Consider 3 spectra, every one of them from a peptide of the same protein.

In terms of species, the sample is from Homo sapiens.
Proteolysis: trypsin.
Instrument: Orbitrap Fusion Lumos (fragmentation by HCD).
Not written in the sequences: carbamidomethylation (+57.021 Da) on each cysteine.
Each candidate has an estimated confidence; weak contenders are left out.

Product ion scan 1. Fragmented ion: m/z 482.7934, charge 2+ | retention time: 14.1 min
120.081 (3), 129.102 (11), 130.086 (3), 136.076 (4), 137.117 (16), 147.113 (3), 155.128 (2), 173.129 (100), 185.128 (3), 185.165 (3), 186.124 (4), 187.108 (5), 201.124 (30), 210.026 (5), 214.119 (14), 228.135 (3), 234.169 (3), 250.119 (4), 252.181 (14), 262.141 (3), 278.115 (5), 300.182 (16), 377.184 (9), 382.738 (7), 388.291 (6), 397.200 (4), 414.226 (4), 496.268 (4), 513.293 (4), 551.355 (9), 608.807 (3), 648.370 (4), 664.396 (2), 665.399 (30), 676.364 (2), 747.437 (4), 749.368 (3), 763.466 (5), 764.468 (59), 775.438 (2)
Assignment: SIVNYK(+8)PK(+8)
Conf.: confident
Fragment assignments: imm. Y 136.076, y1-H2O 137.117, y1 155.128, a2 173.129, VN-CO internal 186.124, b2 201.124, VN internal 214.119, y2-H2O 234.169, NY-CO internal 250.119, y2 252.181, NY internal 278.115, YK(+8) internal 300.182, VNY internal 377.184, y6++ 382.738, y3 388.291, NYK(+8) internal 414.226, VNYK(+8) internal 513.293, y4 551.355, y5-NH3 648.370, y5 665.399, y6-NH3 747.437, y6 764.468

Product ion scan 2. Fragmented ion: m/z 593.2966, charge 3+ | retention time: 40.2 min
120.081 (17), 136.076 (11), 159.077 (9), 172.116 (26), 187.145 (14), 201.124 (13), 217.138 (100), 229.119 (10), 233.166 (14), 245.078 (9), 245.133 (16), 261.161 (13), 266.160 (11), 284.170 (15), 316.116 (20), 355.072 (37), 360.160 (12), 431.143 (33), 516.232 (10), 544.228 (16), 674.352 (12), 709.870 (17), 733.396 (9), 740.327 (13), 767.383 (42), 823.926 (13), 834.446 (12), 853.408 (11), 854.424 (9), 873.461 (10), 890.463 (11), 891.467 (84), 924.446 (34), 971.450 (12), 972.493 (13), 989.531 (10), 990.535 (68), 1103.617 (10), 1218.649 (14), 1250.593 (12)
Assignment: MLDAEDIVGTAR(+10)PDEK(+8)
Conf.: confident
Fragment assignments: GT internal 159.077, LD-CO internal 201.124, a2 217.138, LD internal 229.119, ED internal 245.078, b2 245.133, y2-H2O 266.160, y2 284.170, DAE internal 316.116, b3 360.160, DAED internal 431.143, y12++ 674.352, y13++ 709.870, y6 733.396, y14++ 767.383, y15++ 823.926, y7 834.446, y8-H2O 873.461, y8 891.467, y9 990.535, y10 1103.617, y11 1218.649

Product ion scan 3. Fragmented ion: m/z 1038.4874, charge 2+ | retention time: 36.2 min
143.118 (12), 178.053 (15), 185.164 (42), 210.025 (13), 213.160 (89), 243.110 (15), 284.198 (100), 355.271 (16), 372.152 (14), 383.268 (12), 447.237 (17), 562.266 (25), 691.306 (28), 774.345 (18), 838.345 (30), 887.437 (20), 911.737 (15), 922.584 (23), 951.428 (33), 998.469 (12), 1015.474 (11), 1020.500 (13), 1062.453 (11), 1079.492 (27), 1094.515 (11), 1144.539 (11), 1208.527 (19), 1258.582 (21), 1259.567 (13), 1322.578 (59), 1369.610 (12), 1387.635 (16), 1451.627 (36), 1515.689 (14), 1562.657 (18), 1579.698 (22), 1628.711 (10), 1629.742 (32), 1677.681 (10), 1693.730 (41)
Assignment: VLAVNQENEQLM(ox)EDYEK(+8)
Conf.: confident
Fragment assignments: a2 185.164, b2 213.160, NQ internal 243.110, b3 284.198, a4 355.271, NQE internal 372.152, b4 383.268, y3 447.237, y4 562.266, y5 691.306, y6-CH4SO 774.345, y6 838.345, y7-CH4SO 887.437, y7 951.428, y8-NH3 1062.453, y8 1079.492, y9-CH4SO 1144.539, y9 1208.527, y10-CH4SO 1258.582, y10 1322.578, y11 1451.627, y12-CH4SO 1515.689, y12-NH3 1562.657, y12 1579.698, b14 1629.742, y13 1693.730

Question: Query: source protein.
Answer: Alpha-actinin-1 (ACTN1, P12814).

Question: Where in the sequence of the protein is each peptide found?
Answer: MLDAEDIVGTARPDEK (221-236), VLAVNQENEQLMEDYEK (265-281), SIVNYKPK (677-684).

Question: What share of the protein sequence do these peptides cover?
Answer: The peptides cover 41 of the 892 residues, i.e. 5%.